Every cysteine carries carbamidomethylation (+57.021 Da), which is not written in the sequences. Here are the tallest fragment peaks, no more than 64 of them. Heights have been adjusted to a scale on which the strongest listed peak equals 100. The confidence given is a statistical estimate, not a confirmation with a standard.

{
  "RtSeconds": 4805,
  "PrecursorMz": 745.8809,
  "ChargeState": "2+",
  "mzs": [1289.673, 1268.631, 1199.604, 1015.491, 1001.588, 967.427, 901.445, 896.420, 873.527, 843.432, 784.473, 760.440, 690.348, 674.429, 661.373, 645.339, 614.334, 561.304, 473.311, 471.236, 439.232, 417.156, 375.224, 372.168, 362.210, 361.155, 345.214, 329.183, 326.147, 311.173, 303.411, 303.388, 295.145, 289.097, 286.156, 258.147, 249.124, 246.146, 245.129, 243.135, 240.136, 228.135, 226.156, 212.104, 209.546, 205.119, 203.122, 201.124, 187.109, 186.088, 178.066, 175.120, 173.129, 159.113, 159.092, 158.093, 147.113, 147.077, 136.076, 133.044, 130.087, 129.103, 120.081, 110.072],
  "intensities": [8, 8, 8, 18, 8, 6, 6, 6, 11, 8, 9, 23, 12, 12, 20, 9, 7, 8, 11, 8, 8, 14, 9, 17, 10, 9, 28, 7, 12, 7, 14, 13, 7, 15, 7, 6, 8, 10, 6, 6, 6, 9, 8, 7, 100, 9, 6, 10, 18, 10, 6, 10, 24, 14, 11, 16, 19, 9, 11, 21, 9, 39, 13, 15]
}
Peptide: KPFSTEPNNLASVS
Confidence: 90%
Other contenders: none found
PTMs: none
Elemental formula: C65H103N17O23
Mass error: +4.0 ppm
Share of listed intensity explained: 13%
Backbone bonds with an ion: 7 of 13
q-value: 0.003
Measured neutral mass: 1489.747 Da
Cleavage: one end was not made by the enzyme
Order not fixed by the main ion series: K1-P2, F3-T5, P7-N8, L10-A11, V13-S14
Fragment assignments: 120.081: Imm-F; 187.109: y2-H2O; 205.119: y2; 226.156: b2; 561.304: b5; 690.348: b6; 901.445: b8; 1015.491: b9; 1199.604: b11; 1268.631: b12-H2O

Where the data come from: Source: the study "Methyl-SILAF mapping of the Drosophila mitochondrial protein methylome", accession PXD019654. Taxon: Drosophila melanogaster. The peptides result from digestion with trypsin. Fragmentation = HCD.